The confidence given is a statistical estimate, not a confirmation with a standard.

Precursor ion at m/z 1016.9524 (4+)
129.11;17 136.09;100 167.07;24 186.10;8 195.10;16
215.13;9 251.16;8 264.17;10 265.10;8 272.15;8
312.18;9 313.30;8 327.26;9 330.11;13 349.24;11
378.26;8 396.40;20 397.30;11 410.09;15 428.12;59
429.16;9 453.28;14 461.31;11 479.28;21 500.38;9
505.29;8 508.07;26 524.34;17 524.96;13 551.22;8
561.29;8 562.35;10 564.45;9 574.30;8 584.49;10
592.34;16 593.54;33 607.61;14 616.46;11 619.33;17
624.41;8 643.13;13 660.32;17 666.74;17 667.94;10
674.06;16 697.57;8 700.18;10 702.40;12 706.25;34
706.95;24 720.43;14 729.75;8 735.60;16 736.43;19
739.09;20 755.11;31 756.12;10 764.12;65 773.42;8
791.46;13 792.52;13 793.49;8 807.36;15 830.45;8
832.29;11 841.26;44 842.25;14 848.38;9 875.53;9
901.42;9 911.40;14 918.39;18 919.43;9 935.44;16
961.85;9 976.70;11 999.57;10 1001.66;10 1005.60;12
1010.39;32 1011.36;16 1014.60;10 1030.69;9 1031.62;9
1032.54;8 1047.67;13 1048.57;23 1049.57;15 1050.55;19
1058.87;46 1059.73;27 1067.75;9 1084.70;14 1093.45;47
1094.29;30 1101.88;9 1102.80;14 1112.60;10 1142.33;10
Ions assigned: 272.15 y(2), 624.41 y(5), 792.52 y(7), 1047.67 y(10), 841.26 y(16)(2+), 1058.87 y(20)(2+), 1093.45 y(21)-H3PO4(2+), 729.75 y(21)-H3PO4(3+), 574.30 b(5)-NH3, 660.32 b(6)-H3PO4, 1112.60 b(10)-H3PO4, 428.12 y(3) or b(7)(2+), 1010.39 y(19)(2+) or y(20)-H3PO4(2+), 793.49 y(7) 13C
Possible sequences:
1. IAKT[+79.9663]PS[+79.9663]PPEEPS[+79.9663]PLPS[+79.9663]PTAS[+79.9663]PNHTLAPASPAPVRPR	0.75
2. IAKT[+79.9663]PS[+79.9663]PPEEPS[+79.9663]PLPSPT[+79.9663]AS[+79.9663]PNHTLAPASPAPVRPR	0.10
Same sequence; the site is what is uncertain.
Protein match: Amphiphysin (Amph, Q7TQF7); Measured neutral mass: 4063.780 Da

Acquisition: Species: Mus musculus. Instrument for these spectra: Orbitrap Fusion Lumos. Expect fragment mass errors of up to 0.5 m/z.